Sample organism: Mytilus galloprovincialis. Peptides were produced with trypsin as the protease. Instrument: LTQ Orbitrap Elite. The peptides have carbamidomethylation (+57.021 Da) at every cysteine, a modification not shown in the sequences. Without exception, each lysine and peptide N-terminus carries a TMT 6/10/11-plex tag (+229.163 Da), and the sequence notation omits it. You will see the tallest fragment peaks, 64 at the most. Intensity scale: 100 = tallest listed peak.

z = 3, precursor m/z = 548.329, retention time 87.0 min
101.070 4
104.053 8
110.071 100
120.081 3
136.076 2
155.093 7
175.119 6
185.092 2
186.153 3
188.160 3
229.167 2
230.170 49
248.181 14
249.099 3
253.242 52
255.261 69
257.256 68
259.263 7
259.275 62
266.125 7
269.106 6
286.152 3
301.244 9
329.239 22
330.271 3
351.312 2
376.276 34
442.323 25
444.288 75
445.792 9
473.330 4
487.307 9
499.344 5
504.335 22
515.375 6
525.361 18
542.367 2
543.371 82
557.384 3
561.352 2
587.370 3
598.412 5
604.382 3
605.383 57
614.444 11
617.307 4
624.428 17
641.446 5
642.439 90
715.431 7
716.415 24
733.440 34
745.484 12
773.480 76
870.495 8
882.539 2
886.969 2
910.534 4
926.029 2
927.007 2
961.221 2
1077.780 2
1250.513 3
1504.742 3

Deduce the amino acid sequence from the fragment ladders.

Precursor: m/z 548.329; charge: 3+; neutral mass: 1641.965 Da.

y series, C-terminal residue first, counted from water plus a proton (19.018):
y1 376.276: +357.258 = K(+229.16)
y2 504.335: +128.059 = Q
y3 605.383: +101.048 = T
y4 733.440: +128.057 = Q
y5 870.495: +137.055 = H
Subtracting the last y ion from MH+: 772.48 = a stretch that the mass alone does not identify

b ladder, read from the N-terminal end, beginning with a proton (1.007):
b1 329.239: +328.232 = V with the terminal +229.16
b2 442.323: +113.084 = L/I
b3 543.371: +101.048 = T
b4 642.439: +99.068 = V
b5 773.480: +131.041 = M
b6 910.534: +137.054 = H

Match = VLTVMHQTQK, mass (calc.) = 1641.964 Da. The ladders do not distinguish L from I.

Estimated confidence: near certain, 99%
Fragment matches: imm(Q) = 101.070 | imm(M) = 104.053 | imm(H) = 110.071 | whole tag = 230.170 | int. HQ = 266.125 | int. MH = 269.106 | a1 = 301.244 | b1 = 329.239 | y1 = 376.276 | b2 = 442.323 | y2-NH3 = 487.307 | y2 = 504.335 | a3 = 515.375 | b3-H2O = 525.361 | b3 = 543.371 | y3-H2O = 587.370 | y3 = 605.383 | a4 = 614.444 | b4-H2O = 624.428 | b4 = 642.439 | y4-H2O = 715.431 | y4-NH3 = 716.415 | y4 = 733.440 | a5 = 745.484 | b5 = 773.480 | y5 = 870.495 | a6 = 882.539 | b6 = 910.534